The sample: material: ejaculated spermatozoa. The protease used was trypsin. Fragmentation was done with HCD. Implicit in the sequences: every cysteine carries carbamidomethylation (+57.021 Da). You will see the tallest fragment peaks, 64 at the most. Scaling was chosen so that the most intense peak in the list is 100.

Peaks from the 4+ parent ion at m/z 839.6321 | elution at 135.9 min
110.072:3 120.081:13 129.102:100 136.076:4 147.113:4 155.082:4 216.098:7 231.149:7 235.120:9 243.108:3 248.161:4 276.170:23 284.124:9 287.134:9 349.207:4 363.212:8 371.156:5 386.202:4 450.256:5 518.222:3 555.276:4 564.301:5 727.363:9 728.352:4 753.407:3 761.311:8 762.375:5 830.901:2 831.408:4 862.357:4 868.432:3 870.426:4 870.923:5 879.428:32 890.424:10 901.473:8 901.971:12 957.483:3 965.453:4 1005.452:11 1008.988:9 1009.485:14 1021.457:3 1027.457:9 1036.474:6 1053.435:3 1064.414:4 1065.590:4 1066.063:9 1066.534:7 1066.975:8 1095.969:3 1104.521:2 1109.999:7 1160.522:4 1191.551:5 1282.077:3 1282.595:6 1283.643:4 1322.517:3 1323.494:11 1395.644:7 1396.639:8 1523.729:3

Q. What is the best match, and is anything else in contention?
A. FKPGESFGGETSN[Deamidated]SGDPHKGFSVDYYNTTTK
Estimated confidence: 99%
Other candidates: none found

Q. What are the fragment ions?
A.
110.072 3 imm(H)
120.081 13 imm(F)
129.102 100 y1-H2O
136.076 4 imm(Y)
147.113 4 y1
155.082 4 ?
216.098 7 ?
231.149 7 ?
235.120 9 ?
243.108 3 ?
248.161 4 y2
276.170 23 b2
284.124 9 internal PGE
287.134 9 ?
349.207 4 y3
363.212 8 internal PHK
371.156 5 internal PGES
386.202 4 ?
450.256 5 y4
518.222 3 internal PGESF
555.276 4 ?
564.301 5 y5
727.363 9 y6
728.352 4 ?
753.407 3 ?
761.311 8 ?
762.375 5 y13(2+)
830.901 2 y14(2+)
831.408 4 y14(2+) iso1
862.357 4 ?
868.432 3 ?
870.426 4 y15-H2O(2+)
870.923 5 y15-NH3(2+)
879.428 32 y15(2+)
890.424 10 y7
901.473 8 ?
901.971 12 ?
957.483 3 ?
965.453 4 y17(2+)
1005.452 11 y8
1008.988 9 ?
1009.485 14 ?
1021.457 3 ?
1027.457 9 y29(3+)
1036.474 6 b10
1053.435 3 ?
1064.414 4 ?
1065.590 4 ?
1066.063 9 ?
1066.534 7 ?
1066.975 8 ?
1095.969 3 ?
1104.521 2 y9
1109.999 7 y20(2+)
1160.522 4 y21(2+)
1191.551 5 y10
1282.077 3 y24(2+)
1282.595 6 ?
1283.643 4 ?
1322.517 3 ?
1323.494 11 ?
1395.644 7 y12
1396.639 8 y12 iso1
1523.729 3 y13